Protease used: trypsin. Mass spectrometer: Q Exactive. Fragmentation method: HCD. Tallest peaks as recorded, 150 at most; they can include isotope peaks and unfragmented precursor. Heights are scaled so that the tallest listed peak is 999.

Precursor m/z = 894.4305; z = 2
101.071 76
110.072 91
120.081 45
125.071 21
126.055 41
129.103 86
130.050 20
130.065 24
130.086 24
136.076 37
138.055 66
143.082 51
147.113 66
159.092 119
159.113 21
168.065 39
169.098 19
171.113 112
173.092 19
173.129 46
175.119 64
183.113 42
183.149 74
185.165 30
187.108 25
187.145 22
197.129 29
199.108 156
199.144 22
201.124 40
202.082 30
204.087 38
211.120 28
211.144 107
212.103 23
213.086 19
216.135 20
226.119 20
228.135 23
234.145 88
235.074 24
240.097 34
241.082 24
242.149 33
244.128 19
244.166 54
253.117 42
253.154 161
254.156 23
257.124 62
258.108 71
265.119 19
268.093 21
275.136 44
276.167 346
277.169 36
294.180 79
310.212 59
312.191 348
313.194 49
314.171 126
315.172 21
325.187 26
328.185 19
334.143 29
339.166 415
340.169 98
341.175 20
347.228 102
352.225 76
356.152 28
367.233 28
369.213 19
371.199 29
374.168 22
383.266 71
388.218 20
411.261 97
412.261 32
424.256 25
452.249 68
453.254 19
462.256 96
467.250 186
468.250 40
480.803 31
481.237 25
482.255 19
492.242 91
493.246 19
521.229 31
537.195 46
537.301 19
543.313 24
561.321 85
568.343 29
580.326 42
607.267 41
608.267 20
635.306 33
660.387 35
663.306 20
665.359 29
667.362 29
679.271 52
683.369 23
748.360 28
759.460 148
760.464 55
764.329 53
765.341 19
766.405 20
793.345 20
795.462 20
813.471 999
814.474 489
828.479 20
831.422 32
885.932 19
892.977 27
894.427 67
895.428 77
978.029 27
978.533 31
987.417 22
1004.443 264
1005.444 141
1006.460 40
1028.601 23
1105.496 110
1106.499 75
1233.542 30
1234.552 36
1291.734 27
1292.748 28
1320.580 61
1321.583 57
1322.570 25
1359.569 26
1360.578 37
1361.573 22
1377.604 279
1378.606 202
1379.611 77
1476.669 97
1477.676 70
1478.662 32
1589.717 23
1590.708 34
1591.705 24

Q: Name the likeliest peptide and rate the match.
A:
1) TPLVGSQTPNWDTDTR 0.99

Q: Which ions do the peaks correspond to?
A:
- imm(Q), 101.071
- imm(W), 159.092
- a2, 171.113
- y1, 175.119
- b2, 199.108
- internal VGS-H2O, 226.119
- internal VGS, 244.128
- y2, 276.167
- y2 M+1, 277.169
- b3-H2O, 294.180
- internal PLV, 310.212
- b3, 312.191
- b3 M+1, 313.194
- internal PLVG, 367.233
- y3-NH3, 374.168
- a4, 383.266
- b4, 411.261
- b4 M+1, 412.261
- y4, 492.242
- y4 M+1, 493.246
- b6-H2O, 537.301
- y5, 607.267
- y5 M+1, 608.267
- b7-H2O, 665.359
- b7, 683.369
- b8-H2O, 766.405
- y6, 793.345
- prec²⁺, 894.427
- y8-NH3, 987.417
- y8, 1004.443
- y8 M+1, 1005.444
- y9, 1105.496
- y9 M+1, 1106.499
- y10, 1233.542
- y10 M+1, 1234.552
- y11, 1320.580
- y11 M+1, 1321.583
- y12-NH3, 1360.578
- y12-NH3 M+1, 1361.573
- y12, 1377.604
- y12 M+1, 1378.606
- y12 M+2, 1379.611
- y13, 1476.669
- y13 M+1, 1477.676

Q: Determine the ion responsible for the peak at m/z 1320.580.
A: m/z: 1320.580 | Ion: y11 | Description: the last 11 residues (SQTPNWDTDTR), charge 1+

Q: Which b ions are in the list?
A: b2, b3, b4 and b7.

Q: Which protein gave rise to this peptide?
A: Transcription elongation factor SPT5 (Spt5, Q9V460), residues 825 to 840.